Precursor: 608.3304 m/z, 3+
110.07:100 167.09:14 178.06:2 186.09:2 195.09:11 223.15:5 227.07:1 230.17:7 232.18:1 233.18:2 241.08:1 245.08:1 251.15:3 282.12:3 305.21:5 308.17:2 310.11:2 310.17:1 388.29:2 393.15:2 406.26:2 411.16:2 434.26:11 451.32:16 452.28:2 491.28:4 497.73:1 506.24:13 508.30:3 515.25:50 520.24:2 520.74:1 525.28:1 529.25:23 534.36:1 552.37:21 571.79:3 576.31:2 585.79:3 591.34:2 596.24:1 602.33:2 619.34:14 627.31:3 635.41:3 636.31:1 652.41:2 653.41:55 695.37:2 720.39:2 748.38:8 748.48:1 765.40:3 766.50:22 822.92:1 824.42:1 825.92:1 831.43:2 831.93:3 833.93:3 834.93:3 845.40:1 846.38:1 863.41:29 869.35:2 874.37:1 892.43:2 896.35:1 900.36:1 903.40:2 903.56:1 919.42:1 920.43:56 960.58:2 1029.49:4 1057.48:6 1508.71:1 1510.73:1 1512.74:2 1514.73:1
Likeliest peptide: (tmtpro)-EGQEN(deam)GHITTK(tmtpro)
Est. probability: 0.99
PTMs: a TMTpro tag on the N-terminus, deamidation on N5 and a TMTpro tag on K11; Intensity explained: 78%; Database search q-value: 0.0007; Organism: Homo sapiens; Observed mass: 1821.969 Da
What each peak is: imm(H) at 110.07 | int GH-CO at 167.09 | int GQ at 186.09 | int GH at 195.09 | int HI-CO at 223.15 | int EN(deam)-H2O at 227.07 | int EN(deam) at 245.08 | int HI at 251.15 | intact tag at 305.21 | int GHI at 308.17 | int N(deam)GH at 310.11 | a1 at 406.26 | b1 at 434.26 | y1 at 451.32 | y5^2 at 452.28 | b2 at 491.28 | b7-H2O^2 at 520.24 | b7-NH3^2 at 520.74 | b7^2 at 529.25 | y2-H2O at 534.36 | y2 at 552.37 | b8^2 at 585.79 | a3 at 591.34 | precursor-H2O^3 at 602.33 | b3 at 619.34 | b9-H2O^2 at 627.31 | y3-H2O at 635.41 | b9^2 at 636.31 | y3 at 653.41 | y10^2 at 695.37 | a4 at 720.39 | b4 at 748.38 | y4-H2O at 748.48 | y4 at 766.50 | b5-H2O at 845.40 | b5-NH3 at 846.38 | b5 at 863.41 | a6 at 892.43 | b6-NH3 at 903.40 | y5 at 903.56 | b6 at 920.43 | y6 at 960.58 | a7 at 1029.49 | b7 at 1057.48

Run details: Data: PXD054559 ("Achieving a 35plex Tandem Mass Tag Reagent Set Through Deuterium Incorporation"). Sample: Homo sapiens. Sample details: material: cells. Peptides were produced with trypsin as the protease. MS2 fragmentation method: HCD.